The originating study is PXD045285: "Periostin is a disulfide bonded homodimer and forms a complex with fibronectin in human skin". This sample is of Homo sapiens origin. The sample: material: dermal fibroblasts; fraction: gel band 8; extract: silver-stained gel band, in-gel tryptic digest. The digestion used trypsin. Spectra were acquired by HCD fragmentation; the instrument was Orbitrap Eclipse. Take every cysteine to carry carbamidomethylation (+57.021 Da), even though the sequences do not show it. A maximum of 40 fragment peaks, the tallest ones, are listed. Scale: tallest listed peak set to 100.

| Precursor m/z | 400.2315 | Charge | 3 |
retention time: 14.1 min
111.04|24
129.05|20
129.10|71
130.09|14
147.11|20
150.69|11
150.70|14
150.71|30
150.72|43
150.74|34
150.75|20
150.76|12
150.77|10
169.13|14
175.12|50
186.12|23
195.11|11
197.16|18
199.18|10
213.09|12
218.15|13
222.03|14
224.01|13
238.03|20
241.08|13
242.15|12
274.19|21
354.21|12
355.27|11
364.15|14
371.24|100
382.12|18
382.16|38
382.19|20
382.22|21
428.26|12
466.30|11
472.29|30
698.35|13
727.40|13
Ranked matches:
#1 KLLQEDTPVR | 99%
Modified residues: none | Molecular formula: C52H91N15O17 | Calculated mass: 1197.6717 Da | Mass error: +0.8 ppm | Intensity explained: 34% | Observed mass: 1197.673 Da | Residues the ladder does not order: K1-L3, Q4-D6
Identified fragments: 169.13: b3-18^2; 175.12: y1; 186.12: y3^2; 274.19: y2; 354.21: y3-17; 355.27: b3; 371.24: y3; 466.30: b4-17; 472.29: y4; 698.35: y6-18; 727.40: b6